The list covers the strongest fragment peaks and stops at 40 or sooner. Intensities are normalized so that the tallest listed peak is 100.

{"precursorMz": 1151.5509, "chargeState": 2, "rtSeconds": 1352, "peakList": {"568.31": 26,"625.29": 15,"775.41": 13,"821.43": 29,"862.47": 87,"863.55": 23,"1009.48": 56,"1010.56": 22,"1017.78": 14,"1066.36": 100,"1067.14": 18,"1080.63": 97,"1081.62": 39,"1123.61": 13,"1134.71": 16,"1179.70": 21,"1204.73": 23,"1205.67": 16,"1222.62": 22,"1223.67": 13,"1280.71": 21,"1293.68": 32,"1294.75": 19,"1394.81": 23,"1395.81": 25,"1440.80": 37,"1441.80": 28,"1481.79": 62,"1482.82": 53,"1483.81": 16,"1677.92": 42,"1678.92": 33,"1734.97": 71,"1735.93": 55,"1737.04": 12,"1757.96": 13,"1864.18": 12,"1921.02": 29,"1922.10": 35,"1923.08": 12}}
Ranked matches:
1. (+57.02)-NPLGEGPVSNTVAFSTESADPR: medium, 80%
2. other: very low, 20%
Measured neutral mass: 2301.087 Da
Explained peaks: 1066.36 [y21^2+]; 1080.63 [y10]; 862.47 [y8]; 1734.97 [y17]; 1481.79 [y14]; 1009.48 [y9]; 1735.93 [y17 isotope]; 1482.82 [y14 isotope]; 1677.92 [y16]; 1081.62 [y10 isotope]; 1440.80 [b14]; 1922.10 [y19 isotope]; 1678.92 [y16 isotope]; 1293.68 [b13]; 821.43 [b8]; 1921.02 [y19]; 1441.80 [b14 isotope]; 568.31 [b5]; 1395.81 [y13 isotope]; 1204.73 [b12-H2O]; 863.55 [y8 isotope]; 1394.81 [y13]; 1222.62 [b12]; 1010.56 [y9 isotope]; 1280.71 [y12]; 1179.70 [y11]; 1294.75 [b13 isotope]; 625.29 [b6]; 1017.78 [y20^2+]; 1123.61 [b11]; 1223.67 [b12 isotope]; 1757.96 [b17]; 775.41 [y7]

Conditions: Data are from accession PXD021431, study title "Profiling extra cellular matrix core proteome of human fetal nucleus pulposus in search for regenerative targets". Taxon: Homo sapiens. Conditions of this sample: material: nucleus pulposus tissue; extract: total protein (RIPA and 2% SDS), SDS-PAGE pre-fractionated. Digestion was done with trypsin. MS/MS on LTQ Orbitrap Velos, fragmentation by CID. Expect fragment mass errors of up to 0.5 m/z.